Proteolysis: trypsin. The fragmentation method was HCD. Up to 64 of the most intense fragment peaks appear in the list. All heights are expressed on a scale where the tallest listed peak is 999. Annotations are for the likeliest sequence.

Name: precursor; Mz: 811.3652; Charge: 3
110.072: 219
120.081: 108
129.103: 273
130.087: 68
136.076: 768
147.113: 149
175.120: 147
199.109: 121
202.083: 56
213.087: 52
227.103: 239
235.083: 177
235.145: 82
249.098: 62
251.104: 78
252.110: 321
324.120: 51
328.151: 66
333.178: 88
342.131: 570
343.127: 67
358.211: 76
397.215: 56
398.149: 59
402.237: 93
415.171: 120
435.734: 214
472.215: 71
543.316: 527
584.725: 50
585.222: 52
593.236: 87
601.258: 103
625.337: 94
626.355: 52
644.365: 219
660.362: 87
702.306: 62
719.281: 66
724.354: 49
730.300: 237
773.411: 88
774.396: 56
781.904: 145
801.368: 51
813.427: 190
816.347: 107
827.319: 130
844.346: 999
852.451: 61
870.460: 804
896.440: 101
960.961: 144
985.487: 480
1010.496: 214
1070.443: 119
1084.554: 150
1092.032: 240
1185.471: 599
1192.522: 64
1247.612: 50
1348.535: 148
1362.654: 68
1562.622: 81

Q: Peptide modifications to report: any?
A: None to report.

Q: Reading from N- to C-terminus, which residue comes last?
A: Lysine, i.e. K.

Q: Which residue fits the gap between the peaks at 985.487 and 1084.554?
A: Spacing 99.067 -> valine (V), residue mass 99.068.

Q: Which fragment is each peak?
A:
mz,ion
129.103,y_1-H2O
130.087,y_1-NH3
136.076,imm Y
147.113,y_1
199.109,int. TP
213.087,int. DP
227.103,int. PE
324.120,int. PED-H2O
328.151,int. PET
333.178,y_3
342.131,int. PED
435.734,y_8^2+
472.215,b_4
543.316,y_5
584.725,b_10-NH3^2+
585.222,b_10-NH3^2+ isotope
593.236,b_10^2+
601.258,b_5
626.355,y_6-H2O
644.365,y_6
702.306,a_6
730.300,b_6
773.411,y_7
816.347,a_7
827.319,b_7-NH3
844.346,b_7
852.451,y_8-H2O
870.460,y_8
985.487,y_9
1070.443,b_9
1084.554,y_10
1185.471,b_10
1247.612,y_11
1348.535,b_11
1362.654,y_12
1562.622,b_13

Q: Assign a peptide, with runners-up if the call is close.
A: REGEEENPEDYVDPETPLGEK
Probability: 0.99